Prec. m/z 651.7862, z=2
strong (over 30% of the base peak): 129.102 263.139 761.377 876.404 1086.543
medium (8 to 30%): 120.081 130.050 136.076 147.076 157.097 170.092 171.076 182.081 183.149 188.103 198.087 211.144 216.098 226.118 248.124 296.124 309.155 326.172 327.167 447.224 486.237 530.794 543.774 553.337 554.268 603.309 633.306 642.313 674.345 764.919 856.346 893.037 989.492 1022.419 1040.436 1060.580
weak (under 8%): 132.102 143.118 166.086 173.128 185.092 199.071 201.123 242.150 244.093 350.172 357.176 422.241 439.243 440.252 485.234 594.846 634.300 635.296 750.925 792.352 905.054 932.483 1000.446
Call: SSQDM(+15.99)KYPSPF
Match confidence: 95%
Alternatives: SQSDM(+15.99)KYPSPF, 5%
The peaks leave doubt about the order of one residue pair.
Modified residues: oxidation on M5 | Formula: C57H83N13O20S | Calculated monoisotopic mass: 1301.5598 Da | Precursor error: -1.5 ppm | Explained intensity: 24% | Cleavages seen: 5 of 10 | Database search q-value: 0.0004 | Protein: ATP-dependent RNA helicase A (DHX9, Q08211) | Protein's organism: Homo sapiens | Measured neutral mass: 1301.558 Da
Matched peaks under the best match: {"imm. F": 120.081, "imm. Y": 136.076, "a(2)": 147.076, "y(1)": 166.086, "y(2)": 263.139, "y(3)": 350.172, "y(4)": 447.224, "b(7)-CH4SO": 792.352, "b(7)": 856.346, "y(8)": 1000.446, "b(9)-H2O": 1022.419, "b(9)": 1040.436}

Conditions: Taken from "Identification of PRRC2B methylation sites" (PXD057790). The sample was prepared from Homo sapiens. The sample: strain: HEK 293T; extract: chymotrypsin digest. For digestion, chymotrypsin was used. Recorded with HCD fragmentation (instrument: Q Exactive).